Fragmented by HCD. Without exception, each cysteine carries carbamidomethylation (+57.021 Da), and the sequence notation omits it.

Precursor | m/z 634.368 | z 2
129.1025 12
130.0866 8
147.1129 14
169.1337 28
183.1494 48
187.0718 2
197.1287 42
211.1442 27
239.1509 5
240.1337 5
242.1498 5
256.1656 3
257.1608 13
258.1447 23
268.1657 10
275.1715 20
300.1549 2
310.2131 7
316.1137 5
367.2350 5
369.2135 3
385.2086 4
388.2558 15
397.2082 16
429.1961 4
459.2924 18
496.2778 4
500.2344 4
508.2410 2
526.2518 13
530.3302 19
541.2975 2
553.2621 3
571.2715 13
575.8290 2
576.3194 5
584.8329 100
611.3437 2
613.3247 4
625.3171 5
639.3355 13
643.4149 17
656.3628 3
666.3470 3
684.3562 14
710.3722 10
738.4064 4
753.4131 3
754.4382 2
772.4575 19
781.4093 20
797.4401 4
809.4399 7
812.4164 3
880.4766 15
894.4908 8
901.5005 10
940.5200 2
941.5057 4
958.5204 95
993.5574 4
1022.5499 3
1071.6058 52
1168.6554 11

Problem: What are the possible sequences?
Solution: VPLGEELAAIQK - 99%

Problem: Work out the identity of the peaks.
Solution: y11++ at 584.83 | y9 at 958.52 | y10 at 1071.61 | int(PL-CO) at 183.15 | b2 at 197.13 | a2 at 169.13 | int(PL) at 211.14 | y2-NH3 at 258.14 | y2 at 275.17 | y5 at 530.33 | y7 at 772.46 | y4 at 459.29 | y6 at 643.41 | int(PLGE) at 397.21 | y3 at 388.26 | b9 at 880.48 | y1 at 147.11 | y2-H2O at 257.16 | int(PLGEEL) at 639.34 | int(PLGEE) at 526.25 | y1-H2O at 129.10 | y11 at 1168.66 | y8 at 901.50 | int(PLG) at 268.17 | y1-NH3 at 130.09 | b3 at 310.21 | b8 at 809.44 | int(IQ) at 242.15 | b4 at 367.24 | int(GEE) at 316.11 | y11-NH3++ at 576.32 | b6 at 625.32 | int(LGEE) at 429.20 | b5 at 496.28 | b10 at 993.56 | b7 at 738.41 | int(ELAA) at 385.21 | int(LAA) at 256.17 | int(LGE) at 300.15 | y11-H2O++ at 575.83 | int(GE) at 187.07

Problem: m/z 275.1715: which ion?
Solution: The ion y2 gives the peak at m/z 275.1715; it corresponds to the last 2 residues (QK), charge 1+.

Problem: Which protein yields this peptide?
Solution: Fanconi anemia group M protein (FANCM, Q8IYD8), residues 291 to 302.

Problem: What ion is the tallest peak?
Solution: What appears at m/z 584.8329 is y11++, namely the last 11 residues (PLGEELAAIQK), charge 2+.

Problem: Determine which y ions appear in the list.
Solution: y1, y2, y3, y4, y5, y6, y7, y8, y9, y10 and y11.